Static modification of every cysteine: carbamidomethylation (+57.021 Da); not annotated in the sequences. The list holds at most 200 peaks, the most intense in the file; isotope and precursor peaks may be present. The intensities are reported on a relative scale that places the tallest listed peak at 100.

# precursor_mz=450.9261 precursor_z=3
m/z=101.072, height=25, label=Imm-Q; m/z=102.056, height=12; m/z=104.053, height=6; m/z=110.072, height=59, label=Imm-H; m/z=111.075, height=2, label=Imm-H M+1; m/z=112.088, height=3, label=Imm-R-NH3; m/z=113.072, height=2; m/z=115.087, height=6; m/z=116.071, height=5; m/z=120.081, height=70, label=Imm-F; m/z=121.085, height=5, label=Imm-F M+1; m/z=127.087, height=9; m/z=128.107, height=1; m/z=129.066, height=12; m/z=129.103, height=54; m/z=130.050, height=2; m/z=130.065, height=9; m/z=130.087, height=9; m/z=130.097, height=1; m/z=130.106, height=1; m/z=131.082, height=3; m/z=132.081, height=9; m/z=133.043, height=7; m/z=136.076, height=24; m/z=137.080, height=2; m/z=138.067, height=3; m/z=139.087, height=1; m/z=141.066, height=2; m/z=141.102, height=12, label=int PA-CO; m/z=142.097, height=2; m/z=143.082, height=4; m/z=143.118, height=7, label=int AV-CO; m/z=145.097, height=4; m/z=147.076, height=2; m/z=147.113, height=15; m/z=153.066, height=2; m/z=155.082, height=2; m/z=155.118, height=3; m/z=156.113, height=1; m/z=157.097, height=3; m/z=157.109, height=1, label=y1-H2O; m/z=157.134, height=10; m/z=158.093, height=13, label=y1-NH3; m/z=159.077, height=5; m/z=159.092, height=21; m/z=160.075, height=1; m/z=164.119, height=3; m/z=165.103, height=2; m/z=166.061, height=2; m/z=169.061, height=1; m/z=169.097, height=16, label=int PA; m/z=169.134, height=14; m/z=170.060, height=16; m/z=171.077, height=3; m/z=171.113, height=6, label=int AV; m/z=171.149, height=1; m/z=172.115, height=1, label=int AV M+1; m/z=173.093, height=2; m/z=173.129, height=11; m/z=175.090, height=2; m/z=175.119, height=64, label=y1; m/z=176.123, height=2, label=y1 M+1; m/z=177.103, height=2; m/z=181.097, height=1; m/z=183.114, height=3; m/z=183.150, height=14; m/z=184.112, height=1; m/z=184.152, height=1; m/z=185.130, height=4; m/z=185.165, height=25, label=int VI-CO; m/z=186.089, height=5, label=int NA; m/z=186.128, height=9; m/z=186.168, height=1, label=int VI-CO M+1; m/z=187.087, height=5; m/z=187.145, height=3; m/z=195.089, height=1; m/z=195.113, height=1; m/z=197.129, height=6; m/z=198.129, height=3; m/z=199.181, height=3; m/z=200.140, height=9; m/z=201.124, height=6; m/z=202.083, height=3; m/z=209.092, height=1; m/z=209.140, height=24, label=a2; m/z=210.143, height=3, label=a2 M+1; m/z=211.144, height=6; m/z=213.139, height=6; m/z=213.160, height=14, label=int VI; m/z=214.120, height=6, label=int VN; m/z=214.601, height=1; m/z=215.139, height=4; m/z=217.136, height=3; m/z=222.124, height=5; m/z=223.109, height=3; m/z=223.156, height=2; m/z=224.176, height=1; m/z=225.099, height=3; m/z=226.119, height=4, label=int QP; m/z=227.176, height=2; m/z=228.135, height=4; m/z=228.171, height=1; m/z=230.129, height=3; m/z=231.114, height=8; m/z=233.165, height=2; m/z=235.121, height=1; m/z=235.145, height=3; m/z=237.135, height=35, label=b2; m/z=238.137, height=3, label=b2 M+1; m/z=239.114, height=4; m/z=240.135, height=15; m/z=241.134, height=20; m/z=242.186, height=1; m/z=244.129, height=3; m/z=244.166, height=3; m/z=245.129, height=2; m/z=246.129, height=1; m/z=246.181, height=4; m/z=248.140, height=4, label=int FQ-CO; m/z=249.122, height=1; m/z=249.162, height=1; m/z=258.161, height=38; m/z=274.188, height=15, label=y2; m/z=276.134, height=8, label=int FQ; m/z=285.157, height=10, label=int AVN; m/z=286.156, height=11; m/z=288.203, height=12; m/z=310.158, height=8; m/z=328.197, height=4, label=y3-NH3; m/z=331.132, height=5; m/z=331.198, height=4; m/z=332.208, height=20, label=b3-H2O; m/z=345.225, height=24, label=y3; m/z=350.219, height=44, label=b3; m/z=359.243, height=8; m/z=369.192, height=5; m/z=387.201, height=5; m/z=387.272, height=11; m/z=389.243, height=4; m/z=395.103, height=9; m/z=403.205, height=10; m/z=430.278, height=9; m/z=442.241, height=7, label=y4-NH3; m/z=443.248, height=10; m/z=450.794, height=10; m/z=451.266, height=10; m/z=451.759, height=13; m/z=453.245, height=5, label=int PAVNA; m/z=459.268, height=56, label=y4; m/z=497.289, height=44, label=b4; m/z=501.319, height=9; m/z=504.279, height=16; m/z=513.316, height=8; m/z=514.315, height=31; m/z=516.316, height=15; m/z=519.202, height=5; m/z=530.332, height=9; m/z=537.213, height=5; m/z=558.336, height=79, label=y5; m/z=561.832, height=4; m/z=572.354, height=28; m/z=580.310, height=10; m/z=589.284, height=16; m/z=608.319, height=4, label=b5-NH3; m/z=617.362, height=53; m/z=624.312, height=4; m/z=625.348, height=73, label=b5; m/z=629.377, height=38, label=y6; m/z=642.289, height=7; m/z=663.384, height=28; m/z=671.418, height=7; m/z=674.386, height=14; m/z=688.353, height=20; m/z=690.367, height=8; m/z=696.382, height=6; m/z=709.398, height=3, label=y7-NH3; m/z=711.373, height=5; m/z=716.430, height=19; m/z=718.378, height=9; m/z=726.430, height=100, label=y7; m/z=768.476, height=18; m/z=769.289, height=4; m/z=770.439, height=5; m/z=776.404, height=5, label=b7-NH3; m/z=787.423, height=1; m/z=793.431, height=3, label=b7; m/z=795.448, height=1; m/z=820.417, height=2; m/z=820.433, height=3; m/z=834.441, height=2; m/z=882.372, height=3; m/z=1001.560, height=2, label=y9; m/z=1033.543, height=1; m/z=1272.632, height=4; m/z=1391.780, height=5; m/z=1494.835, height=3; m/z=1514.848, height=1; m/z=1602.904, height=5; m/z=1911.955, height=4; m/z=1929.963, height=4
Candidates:
#1 HVIFQPAVNAVR (confidence 0.99)
Molecular formula: C62H99N19O15
Mass error: -0.2 ppm
Intensity explained: 47%
Observed mass: 1349.756 Da
Residues whose order the peaks leave open: H1-V2

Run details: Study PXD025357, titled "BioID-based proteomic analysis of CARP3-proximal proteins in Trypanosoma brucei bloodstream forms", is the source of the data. Source organism: Trypanosoma brucei. The sample: material: cells; time: bloodstream form. The digest was prepared with trypsin. MS instrument: Q Exactive. Fragment m/z values are singly charged equivalents where a charge could be assigned, and as recorded otherwise.